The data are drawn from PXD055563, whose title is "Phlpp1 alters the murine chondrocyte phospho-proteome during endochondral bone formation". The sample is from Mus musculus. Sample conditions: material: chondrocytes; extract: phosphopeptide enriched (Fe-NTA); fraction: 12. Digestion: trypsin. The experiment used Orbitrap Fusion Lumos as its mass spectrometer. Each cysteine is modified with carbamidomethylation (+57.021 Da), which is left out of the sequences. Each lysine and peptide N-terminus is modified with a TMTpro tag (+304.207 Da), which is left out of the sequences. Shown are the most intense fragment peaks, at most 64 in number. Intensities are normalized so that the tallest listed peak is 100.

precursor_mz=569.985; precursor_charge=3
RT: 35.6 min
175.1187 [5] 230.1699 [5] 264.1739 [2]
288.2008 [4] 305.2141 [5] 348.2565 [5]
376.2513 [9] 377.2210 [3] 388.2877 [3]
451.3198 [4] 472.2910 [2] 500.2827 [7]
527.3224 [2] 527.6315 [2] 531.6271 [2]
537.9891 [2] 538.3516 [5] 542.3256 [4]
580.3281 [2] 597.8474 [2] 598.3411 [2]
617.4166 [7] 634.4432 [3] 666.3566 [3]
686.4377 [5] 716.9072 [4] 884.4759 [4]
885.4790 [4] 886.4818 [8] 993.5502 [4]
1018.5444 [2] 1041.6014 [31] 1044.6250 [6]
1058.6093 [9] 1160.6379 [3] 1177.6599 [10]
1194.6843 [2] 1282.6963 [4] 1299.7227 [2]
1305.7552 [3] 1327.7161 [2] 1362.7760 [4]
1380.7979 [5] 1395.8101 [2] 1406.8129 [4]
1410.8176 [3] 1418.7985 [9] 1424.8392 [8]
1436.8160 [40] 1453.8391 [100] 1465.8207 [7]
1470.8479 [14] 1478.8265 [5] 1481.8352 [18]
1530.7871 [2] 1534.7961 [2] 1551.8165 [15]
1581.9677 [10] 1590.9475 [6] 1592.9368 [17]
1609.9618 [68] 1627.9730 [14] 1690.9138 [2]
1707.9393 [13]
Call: RRSES(+79.97)GLSK - possible; RRS(+79.97)ESGLSK - unlikely
From protein: PWWP domain-containing DNA repair factor 3A (Pwwp3a, Q6DID5) | Residues: 224-232
Peak identities under the best match: 451.3198 y1 | 538.3516 y2 | 617.4166 b2 | 993.5502 y7-H3PO4 | 686.4377 b3-H2O | 580.3281 b8-H3PO4++ | 1707.9393 p | 305.2141 intact tag